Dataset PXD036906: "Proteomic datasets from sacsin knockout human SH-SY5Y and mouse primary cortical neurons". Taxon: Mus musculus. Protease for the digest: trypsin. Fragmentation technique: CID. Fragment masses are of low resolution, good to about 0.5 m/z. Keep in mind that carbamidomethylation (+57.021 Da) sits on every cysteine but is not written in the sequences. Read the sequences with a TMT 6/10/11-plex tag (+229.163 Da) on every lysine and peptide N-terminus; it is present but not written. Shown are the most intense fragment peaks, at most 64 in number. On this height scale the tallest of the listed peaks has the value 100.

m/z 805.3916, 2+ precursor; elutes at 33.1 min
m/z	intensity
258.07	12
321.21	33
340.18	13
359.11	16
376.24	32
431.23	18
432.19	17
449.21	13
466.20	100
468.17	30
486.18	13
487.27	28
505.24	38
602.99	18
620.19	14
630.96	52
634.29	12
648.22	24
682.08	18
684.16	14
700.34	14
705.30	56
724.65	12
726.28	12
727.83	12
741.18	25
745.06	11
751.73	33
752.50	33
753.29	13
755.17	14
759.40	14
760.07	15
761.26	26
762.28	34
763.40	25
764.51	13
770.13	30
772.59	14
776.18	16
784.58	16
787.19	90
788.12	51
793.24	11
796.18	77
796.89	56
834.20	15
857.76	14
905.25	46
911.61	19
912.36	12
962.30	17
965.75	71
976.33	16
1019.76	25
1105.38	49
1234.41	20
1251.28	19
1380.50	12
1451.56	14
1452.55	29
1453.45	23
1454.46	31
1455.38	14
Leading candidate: ECEQEAEEK [99%]
Elemental formula: C60[13C]8H110N14[15N]2O26S
Calculated monoisotopic mass: 1608.7707 Da
Precursor error: -1.3 ppm
Matched intensity: 27%
Cleavages seen: 7 of 8
Protein's organism: Mus musculus
Ions assigned:
258.07	12	none
321.21	33	none
340.18	13	none
359.11	16	b1
376.24	32	y1
431.23	18	none
432.19	17	none
449.21	13	none
466.20	100	none
468.17	30	none
486.18	13	none
487.27	28	y2-H2O
505.24	38	y2
602.99	18	none
620.19	14	a3
630.96	52	none
634.29	12	y3
648.22	24	b3
682.08	18	none
684.16	14	none
700.34	14	none
705.30	56	y4
724.65	12	none
726.28	12	none
727.83	12	none
741.18	25	none
745.06	11	none
751.73	33	none
752.50	33	none
753.29	13	none
755.17	14	none
759.40	14	none
760.07	15	none
761.26	26	none
762.28	34	none
763.40	25	none
764.51	13	none
770.13	30	none
772.59	14	none
776.18	16	b4
784.58	16	none
787.19	90	none
788.12	51	none
793.24	11	none
796.18	77	prec-H2O 2+
796.89	56	none
834.20	15	none
857.76	14	none
905.25	46	b5
911.61	19	none
912.36	12	none
962.30	17	y6
965.75	71	none
976.33	16	b6
1019.76	25	none
1105.38	49	b7
1234.41	20	b8
1251.28	19	none
1380.50	12	none
1451.56	14	none
1452.55	29	none
1453.45	23	none
1454.46	31	none
1455.38	14	none